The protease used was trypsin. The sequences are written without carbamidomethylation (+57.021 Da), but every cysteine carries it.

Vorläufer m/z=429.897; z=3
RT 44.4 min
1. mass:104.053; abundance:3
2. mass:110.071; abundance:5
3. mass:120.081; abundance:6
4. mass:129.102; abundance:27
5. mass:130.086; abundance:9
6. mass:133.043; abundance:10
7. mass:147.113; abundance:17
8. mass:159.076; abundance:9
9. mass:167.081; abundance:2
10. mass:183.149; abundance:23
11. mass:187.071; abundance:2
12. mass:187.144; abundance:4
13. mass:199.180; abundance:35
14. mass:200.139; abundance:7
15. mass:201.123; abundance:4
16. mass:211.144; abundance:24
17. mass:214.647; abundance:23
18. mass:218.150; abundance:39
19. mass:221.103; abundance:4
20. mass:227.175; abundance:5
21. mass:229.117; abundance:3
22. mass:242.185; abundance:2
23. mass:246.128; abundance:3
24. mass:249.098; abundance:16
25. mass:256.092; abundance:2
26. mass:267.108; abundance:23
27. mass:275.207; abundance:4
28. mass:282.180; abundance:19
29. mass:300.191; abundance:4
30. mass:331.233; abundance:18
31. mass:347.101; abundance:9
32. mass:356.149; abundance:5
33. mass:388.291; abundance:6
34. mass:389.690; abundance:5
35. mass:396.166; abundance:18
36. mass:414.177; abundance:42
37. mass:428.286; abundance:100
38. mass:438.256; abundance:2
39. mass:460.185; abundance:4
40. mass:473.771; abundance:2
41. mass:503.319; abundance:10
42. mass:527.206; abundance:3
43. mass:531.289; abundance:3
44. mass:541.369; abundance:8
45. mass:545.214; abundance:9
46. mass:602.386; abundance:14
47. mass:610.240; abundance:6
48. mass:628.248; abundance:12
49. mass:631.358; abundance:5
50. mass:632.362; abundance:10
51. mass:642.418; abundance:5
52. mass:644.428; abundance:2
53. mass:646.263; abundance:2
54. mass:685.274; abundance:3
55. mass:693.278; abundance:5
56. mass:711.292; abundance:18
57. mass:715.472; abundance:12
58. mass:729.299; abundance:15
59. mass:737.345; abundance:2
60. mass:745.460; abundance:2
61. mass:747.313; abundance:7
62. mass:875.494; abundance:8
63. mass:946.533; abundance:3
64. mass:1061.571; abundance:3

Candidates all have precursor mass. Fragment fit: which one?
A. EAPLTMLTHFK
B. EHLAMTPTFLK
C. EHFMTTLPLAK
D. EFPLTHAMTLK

The answer is C.

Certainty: confident
Fragment matches: Imm-M = 104.053; Imm-H = 110.071; Imm-F = 120.081; y1-H2O = 129.102; y1-NH3 = 130.086; y1 = 147.113; internal LP-CO = 183.149; y2-H2O = 200.139; y2-NH3 = 201.123; internal LP = 211.144; y4++ = 214.647; y2 = 218.150; b2-H2O = 249.098; b2 = 267.108; internal PLA = 282.180; y3 = 331.233; b3-H2O = 396.166; b3 = 414.177; y4 = 428.286; b4-H2O = 527.206; y5 = 541.369; b4 = 545.214; b5-H2O = 628.248; y6 = 642.418; b5 = 646.263; b6-H2O = 729.299; b6 = 747.313
Likely co-fragmented peptide: LIDACLVDLKK, 3+, precursor 429.92. Ions: b2 = 227.175; y2 = 275.207; y3 = 388.291; y4 = 503.319; y5 = 602.386; y6 = 715.472; y8 = 946.533; y9 = 1061.571